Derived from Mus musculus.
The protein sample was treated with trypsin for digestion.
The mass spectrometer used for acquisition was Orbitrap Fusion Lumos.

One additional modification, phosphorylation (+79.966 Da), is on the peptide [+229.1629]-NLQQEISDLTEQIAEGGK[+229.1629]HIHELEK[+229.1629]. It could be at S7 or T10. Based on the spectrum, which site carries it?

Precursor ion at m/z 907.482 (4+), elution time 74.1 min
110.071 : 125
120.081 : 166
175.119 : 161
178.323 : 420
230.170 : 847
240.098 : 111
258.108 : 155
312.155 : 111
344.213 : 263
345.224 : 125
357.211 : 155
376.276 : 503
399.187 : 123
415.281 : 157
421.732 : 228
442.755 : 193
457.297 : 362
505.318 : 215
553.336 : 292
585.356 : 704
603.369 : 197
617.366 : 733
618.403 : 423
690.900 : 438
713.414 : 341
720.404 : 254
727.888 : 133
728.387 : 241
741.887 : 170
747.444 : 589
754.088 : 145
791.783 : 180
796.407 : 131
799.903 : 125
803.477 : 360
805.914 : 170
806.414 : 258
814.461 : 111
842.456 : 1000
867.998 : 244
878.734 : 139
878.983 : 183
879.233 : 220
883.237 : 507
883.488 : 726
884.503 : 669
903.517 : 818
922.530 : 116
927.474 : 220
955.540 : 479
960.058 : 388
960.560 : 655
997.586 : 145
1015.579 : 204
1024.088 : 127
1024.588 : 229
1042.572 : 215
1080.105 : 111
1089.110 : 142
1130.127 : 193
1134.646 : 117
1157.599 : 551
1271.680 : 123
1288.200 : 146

The assignment to T10 agrees with b7 at 1042.572 and b8 at 1157.599, while the assignment to S7 does not. The site of modification is T10; the peptide is [+229.1629]-NLQQEISDLT[+79.9663]EQIAEGGK[+229.1629]HIHELEK[+229.1629].

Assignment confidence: near certain
Peak assignments: b5 = 842.456; intact tag = 230.170; y12++ = 903.517; b3 = 585.356; y5 = 884.503; y13++ isotope = 960.560; y4 = 747.444; b8 = 1157.599; y1 = 376.276; b6 = 955.540; y3 = 618.403; y13++ = 960.058; b2 = 457.297; y10++ = 803.477; b4 = 713.414; b1 = 344.213; y11++ = 867.998; y14++ isotope = 1024.588; y2 = 505.318; b7 = 1042.572; y14-NH3++ = 1015.579; y5++ = 442.755; y16-H3PO4++ = 1130.127; internal-QE = 258.108; y6 = 997.586; y14++ = 1024.088; imm H = 110.071; y7 = 1134.646; y15-NH3++ = 1080.105; a5 = 814.461; internal-QE-H2O = 240.098